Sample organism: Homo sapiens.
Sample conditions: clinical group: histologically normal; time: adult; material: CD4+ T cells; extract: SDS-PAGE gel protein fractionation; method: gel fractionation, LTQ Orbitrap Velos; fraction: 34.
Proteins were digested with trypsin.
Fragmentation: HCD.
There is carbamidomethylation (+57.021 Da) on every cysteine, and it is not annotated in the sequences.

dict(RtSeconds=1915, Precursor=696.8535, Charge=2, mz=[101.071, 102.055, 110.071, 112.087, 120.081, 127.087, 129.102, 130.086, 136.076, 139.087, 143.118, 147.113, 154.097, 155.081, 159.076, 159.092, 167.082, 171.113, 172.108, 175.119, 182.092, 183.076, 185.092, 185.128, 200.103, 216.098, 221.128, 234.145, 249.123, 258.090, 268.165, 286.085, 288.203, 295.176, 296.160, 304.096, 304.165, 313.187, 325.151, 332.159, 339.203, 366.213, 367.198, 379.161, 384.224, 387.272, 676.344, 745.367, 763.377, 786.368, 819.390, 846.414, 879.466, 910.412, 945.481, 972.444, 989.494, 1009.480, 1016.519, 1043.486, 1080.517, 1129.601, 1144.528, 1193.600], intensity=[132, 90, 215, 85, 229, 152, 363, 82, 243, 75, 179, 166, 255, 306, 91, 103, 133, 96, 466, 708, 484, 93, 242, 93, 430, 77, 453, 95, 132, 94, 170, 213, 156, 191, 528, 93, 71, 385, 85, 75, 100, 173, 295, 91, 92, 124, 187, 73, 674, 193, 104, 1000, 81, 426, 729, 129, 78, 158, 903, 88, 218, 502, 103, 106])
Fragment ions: 175.119 -> y1 +R, 288.203 -> y2 +L, 387.272 -> y3 +V, 676.344 -> y5 +CE, 763.377 -> y6 +S, 910.412 -> y7 +M[+15.9949], 1009.480 -> y8 +V, 1080.517 -> y9 +A, 1193.600 -> y10 +L, 200.103 -> b2 +QA, 313.187 -> b3 +L, 384.224 -> b4 +A, 745.367 -> y6-H2O, 846.414 -> y7-CH4SO, 945.481 -> y8-CH4SO, 1016.519 -> y9-CH4SO, 1129.601 -> y10-CH4SO, 182.092 -> b2-H2O, 183.076 -> b2-NH3, 295.176 -> b3-H2O, 296.160 -> b3-NH3, 366.213 -> b4-H2O, 367.198 -> b4-NH3, 101.071 -> a1, 172.108 -> a2, 143.118 -> AV-CO internal, 171.113 -> AV internal, 185.128 -> AL internal, 102.055 -> Imm-E, 112.087 -> Imm-R-NH3
Ranked matches: {"QALAVM[+15.9949]SCEVLR": 0.99}
PTMs: oxidation on M6
Share of listed intensity explained: 65%
Neutral mass: 1391.692 Da